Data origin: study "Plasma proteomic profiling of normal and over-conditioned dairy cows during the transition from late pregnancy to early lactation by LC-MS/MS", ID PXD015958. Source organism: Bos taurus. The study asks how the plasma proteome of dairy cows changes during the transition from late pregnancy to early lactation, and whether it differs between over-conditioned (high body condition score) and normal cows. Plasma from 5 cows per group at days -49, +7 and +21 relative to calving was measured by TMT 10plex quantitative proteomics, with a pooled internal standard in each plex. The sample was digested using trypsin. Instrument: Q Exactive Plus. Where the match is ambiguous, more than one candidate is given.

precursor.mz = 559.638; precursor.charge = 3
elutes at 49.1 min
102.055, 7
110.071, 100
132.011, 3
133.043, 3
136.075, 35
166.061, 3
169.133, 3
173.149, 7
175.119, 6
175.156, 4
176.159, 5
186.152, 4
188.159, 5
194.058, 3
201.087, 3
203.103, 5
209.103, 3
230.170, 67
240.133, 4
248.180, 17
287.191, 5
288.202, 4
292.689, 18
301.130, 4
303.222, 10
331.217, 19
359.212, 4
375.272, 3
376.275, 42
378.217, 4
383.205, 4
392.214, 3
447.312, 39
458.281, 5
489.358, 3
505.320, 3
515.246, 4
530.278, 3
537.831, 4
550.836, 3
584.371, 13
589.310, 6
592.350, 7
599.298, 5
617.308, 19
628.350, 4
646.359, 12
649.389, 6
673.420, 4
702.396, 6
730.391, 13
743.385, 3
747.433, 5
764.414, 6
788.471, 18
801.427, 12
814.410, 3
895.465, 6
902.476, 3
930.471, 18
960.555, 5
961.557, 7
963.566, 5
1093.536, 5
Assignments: {"immonium E": 102.055, "immonium H": 110.071, "immonium Y": 136.075, "internal-AE": 201.087, "internal-HA": 209.103, "intact tag": 230.170, "y3(2+)": 292.689, "internal-YH": 301.130, "a1": 331.217, "b1": 359.212, "y1": 376.275, "y2": 447.312, "b4": 530.278, "y3": 584.371, "a5": 589.310, "b5-H2O": 599.298, "b5": 617.308, "a6": 702.396, "b6": 730.391, "y4": 747.433, "b7": 801.427, "a8": 902.476, "b8": 930.471, "b9": 1093.536}
Peptide candidates:
1. [TMT6plex]-EGGGSLAEYHAK[TMT6plex], near certain
Mods: a TMT 6/10/11-plex tag on the N-terminus and a TMT 6/10/11-plex tag on K12 | Formula: C68[13C]8H119N17[15N]2O23 | Calculated monoisotopic mass: 1675.8935 Da | Backbone bonds with an ion: 9 of 11 | Species: Bos taurus | Precursor neutral mass: 1675.892 Da